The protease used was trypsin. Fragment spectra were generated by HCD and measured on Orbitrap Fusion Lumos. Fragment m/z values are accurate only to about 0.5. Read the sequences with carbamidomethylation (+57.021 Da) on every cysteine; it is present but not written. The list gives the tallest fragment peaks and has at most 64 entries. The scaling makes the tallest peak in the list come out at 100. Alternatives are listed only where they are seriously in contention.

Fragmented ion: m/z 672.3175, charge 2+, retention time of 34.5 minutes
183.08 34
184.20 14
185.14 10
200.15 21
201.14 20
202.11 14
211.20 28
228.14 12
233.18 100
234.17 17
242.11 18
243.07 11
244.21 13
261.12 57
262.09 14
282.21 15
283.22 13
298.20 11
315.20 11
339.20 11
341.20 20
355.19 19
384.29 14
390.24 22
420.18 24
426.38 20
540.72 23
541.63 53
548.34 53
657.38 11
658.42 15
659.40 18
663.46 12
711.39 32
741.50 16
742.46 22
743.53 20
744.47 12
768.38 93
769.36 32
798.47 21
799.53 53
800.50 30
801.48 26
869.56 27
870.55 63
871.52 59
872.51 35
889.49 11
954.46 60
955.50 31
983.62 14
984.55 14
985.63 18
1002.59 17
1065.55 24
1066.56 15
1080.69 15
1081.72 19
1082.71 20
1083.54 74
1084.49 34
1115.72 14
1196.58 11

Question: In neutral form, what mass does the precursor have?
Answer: That works out to 1342.620 Da: (m/z − 1.00728) × 2.

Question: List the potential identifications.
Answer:
  FLEWGYGASEGK	0.99

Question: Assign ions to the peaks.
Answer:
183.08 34 none
184.20 14 none
185.14 10 none
200.15 21 none
201.14 20 none
202.11 14 none
211.20 28 none
228.14 12 none
233.18 100 a2
234.17 17 none
242.11 18 none
243.07 11 none
244.21 13 none
261.12 57 b2
262.09 14 none
282.21 15 none
283.22 13 none
298.20 11 none
315.20 11 y3-H2O
339.20 11 none
341.20 20 none
355.19 19 none
384.29 14 none
390.24 22 b3
420.18 24 y4
426.38 20 none
540.72 23 none
541.63 53 none
548.34 53 y6
657.38 11 none
658.42 15 none
659.40 18 none
663.46 12 precursor-H2O++
711.39 32 y7
741.50 16 none
742.46 22 none
743.53 20 none
744.47 12 none
768.38 93 y8
769.36 32 y8 isotope
798.47 21 none
799.53 53 none
800.50 30 none
801.48 26 none
869.56 27 none
870.55 63 none
871.52 59 none
872.51 35 none
889.49 11 none
954.46 60 y9
955.50 31 y9 isotope
983.62 14 none
984.55 14 none
985.63 18 none
1002.59 17 none
1065.55 24 none
1066.56 15 none
1080.69 15 none
1081.72 19 none
1082.71 20 none
1083.54 74 y10
1084.49 34 y10 isotope
1115.72 14 none
1196.58 11 y11